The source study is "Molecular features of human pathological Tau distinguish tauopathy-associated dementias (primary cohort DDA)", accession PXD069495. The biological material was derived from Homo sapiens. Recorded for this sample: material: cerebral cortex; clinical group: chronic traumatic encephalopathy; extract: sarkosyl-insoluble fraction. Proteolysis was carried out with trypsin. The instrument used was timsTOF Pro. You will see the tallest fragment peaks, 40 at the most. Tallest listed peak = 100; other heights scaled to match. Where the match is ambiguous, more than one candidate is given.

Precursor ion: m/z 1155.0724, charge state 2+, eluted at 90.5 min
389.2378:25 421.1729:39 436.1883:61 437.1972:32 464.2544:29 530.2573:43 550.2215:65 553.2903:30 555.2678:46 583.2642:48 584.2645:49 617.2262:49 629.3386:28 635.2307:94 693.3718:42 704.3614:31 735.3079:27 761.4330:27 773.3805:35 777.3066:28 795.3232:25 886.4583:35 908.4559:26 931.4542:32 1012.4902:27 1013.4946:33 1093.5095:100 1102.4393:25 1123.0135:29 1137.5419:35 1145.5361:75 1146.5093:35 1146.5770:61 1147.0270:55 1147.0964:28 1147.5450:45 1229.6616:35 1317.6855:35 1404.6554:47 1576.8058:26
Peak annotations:
389.2378: y3 +ELK
761.4330: y7
1229.6616: y11
1012.4902: y19^2+
635.2307: b6
617.2262: b6-H2O
Matches:
1. GEVPC[Trioxidation]TVTSASPLEEATLSELK, 40%
2. other, 60%
Measured neutral mass: 2308.130 Da